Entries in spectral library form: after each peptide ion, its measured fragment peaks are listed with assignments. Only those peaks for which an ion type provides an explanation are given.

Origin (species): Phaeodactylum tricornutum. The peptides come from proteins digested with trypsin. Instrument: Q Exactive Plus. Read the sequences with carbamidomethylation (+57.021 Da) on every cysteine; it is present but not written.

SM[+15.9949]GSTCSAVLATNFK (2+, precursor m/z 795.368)
120.081 177 F immonium
129.102 499 y1-H2O
130.086 204 y1-NH3
147.112 408 y1
157.133 281 internal LA-CO
171.076 507 b2-CH4SO
185.128 188 internal LA
216.097 182 internal TN
228.097 282 b3-CH4SO
235.074 999 b2
287.134 192 internal ATN
292.095 468 b3
294.181 348 y2
379.127 171 b4
408.224 374 y3
509.271 700 y4
580.307 795 y5
693.391 760 y6
792.459 352 y7
863.496 235 y8
950.530 427 y9
1110.559 352 y10
1211.608 241 y11
1355.659 447 y13
How sure: firm

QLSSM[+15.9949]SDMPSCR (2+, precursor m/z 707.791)
101.071 99 a1
175.118 225 y1
214.154 665 a2
224.138 232 b2-H2O
225.122 136 b2-NH3
235.073 97 internal SM[+15.9949]
242.148 220 b2
311.169 103 b3-H2O
312.153 125 b3-NH3
399.185 84 b4-NH3
422.179 85 y3
502.205 134 y4-NH3
519.232 999 y4
650.271 901 b6
698.782 248 precursor-H2O 2+
747.292 84 b7-H2O
765.297 215 b7
834.315 79 y7-H2O
852.329 472 y7
935.366 127 y8-CH4SO
1022.399 189 y9-CH4SO
1086.399 95 y9
1109.430 538 y10-CH4SO
1173.426 270 y10
How sure: firm